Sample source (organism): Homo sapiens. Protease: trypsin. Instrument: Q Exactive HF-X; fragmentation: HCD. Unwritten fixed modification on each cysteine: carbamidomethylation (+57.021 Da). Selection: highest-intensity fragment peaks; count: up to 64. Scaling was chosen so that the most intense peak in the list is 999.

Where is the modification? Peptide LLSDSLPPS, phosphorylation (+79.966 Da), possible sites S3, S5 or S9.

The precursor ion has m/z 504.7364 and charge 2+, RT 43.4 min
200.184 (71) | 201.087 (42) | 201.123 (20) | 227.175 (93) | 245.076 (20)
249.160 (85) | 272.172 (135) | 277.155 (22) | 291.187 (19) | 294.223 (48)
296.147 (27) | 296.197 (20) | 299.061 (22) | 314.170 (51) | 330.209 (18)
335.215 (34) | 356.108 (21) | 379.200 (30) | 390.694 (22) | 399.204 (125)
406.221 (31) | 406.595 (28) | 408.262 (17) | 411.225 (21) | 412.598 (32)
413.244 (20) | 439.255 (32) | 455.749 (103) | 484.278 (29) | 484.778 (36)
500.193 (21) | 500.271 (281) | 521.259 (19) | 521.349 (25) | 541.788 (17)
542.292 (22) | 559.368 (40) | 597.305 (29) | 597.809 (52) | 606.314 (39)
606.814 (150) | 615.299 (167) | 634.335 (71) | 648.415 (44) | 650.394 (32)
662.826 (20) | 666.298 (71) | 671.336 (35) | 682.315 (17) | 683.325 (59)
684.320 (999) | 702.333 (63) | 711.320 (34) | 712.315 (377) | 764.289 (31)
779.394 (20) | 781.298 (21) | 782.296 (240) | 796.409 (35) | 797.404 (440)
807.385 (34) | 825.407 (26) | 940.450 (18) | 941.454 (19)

The modification is located at S3, i.e. LLS(ph)DSLPPS. ion(s): y5 at 500.271 and y6 at 615.299 | fits: S3 | does not fit: S5. Evidence: y4 at 413.244, y5 at 500.271 and y6 at 615.299. Fits S3. Does not fit S9.

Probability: 90%
Peak identities: 413.244 -> y4 | 500.271 -> y5 | 615.299 -> y6 | 782.296 -> y7 | 227.175 -> b2 | 684.320 -> y7-H3PO4 | 764.289 -> y7-H2O | 797.404 -> y8-H3PO4 | 296.197 -> b3-H3PO4 | 411.225 -> b4-H3PO4 | 455.749 -> parent-H3PO4++ | 201.123 -> internal-SL